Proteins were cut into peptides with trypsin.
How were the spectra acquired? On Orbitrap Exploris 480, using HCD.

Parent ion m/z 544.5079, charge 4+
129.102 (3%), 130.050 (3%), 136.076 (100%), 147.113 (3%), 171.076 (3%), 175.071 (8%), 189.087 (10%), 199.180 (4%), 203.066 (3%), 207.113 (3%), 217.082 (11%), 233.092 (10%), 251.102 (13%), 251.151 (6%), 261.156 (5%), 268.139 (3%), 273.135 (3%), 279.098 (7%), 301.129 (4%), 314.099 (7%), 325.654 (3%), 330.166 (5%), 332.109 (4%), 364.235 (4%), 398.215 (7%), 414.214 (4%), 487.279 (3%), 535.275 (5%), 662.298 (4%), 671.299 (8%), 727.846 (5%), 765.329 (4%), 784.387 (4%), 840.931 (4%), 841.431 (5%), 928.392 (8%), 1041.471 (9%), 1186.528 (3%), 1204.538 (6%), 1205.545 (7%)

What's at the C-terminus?
That is lysine (K).

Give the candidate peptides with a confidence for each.
YDSELLLHYLYDDHHNK
Est. probability: 99%
Other possibilities: -

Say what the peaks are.
147.113: y1 +K
261.156: y2 +N
398.215: y3 +H
535.275: y4 +H
268.139: y4^2
325.654: y5^2 +D
765.329: y6 +D
928.392: y7 +Y
1041.471: y8 +L
1204.538: y9 +Y
671.299: y10^2 +H
727.846: y11^2 +L
784.387: y12^2 +L
840.931: y13^2 +L
279.098: b2 +YD
129.102: y1-18
1186.528: y9-18
662.298: y10-18^2
251.102: a2
175.071: int. DS-28
189.087: int. SE-28
203.066: int. DS
217.082: int. SE
251.151: int. LH
273.135: int. HY-28
301.129: int. HY
314.099: int. DSE-18
330.166: int. SEL
332.109: int. DSE
364.235: int. LLH
414.214: int. LHY
136.076: immonium Y
841.431: y13^2 13C
1205.545: y9 13C

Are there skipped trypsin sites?
No missed sites.

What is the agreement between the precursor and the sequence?
The error is -2.0 ppm, given a calculated m/z of 544.5090.